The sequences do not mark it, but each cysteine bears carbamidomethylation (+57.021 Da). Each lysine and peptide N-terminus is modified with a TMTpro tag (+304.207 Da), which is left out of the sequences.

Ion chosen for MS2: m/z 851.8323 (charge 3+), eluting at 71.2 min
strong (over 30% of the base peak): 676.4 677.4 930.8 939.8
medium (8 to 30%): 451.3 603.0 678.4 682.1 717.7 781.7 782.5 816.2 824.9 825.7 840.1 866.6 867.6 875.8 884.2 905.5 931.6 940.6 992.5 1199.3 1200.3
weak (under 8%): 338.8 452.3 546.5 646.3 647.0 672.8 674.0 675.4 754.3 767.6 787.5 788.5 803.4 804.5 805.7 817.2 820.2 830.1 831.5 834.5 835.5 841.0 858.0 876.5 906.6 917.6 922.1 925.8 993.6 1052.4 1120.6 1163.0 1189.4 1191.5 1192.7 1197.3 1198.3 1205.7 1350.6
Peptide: EKPQISAAQSTQPQK 99%
Chemical formula: C93[13C]21H192N24[15N]6O34; Precursor error: +0.3 ppm; Matched intensity: 67%; Bonds covered: 9 of 14; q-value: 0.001; Measured neutral mass: 2552.475 Da
Assignments: 338.8 y3^2; 451.3 y1; 452.3 y1 iso1; 546.5 b4^2; 603.0 b5^2; 675.4 y10^2; 676.4 y3; 677.4 y3 iso1; 682.1 b7^2; 717.7 b8^2; 781.7 b9^2; 804.5 y4; 816.2 b10-18^2; 824.9 b10^2; 835.5 y13-18^2; 866.6 b2 or b11-18^2; 875.8 b11^2; 905.5 y5; 906.6 y5 iso1; 930.8 b12-18^2; 939.8 b12^2; 992.5 y6; 993.6 y6 iso1; 1120.6 y7; 1191.5 y8; 1192.7 y8 iso1

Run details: Sampled organism(s): Homo sapiens. The study asks which host proteins associate with Zika virus subgenomic flaviviral RNA (sfRNA) during infection. HEK293 cells expressing a BoxB-tagged sfRNA or a control RNA motif together with the BASU biotin ligase were infected with Zika virus or mock-infected, and biotinylated proteins were captured on streptavidin and quantified by isobaric-labelled LC-MS/MS. Experimental condition: strain: HEK293; material: streptavidin pulldown of cell lysate; extract: biotinylated proteins (BASU proximity labelling, streptavidin enrichment); mixed conditions: ZIKV sfRNA-BoxB or control RNA motif, Zika virus or mock infection. Peptides were generated by digestion with trypsin. Spectra from Q Exactive HF, fragmentation method CID. Low-resolution MS/MS; allow 0.5 m/z on fragment masses.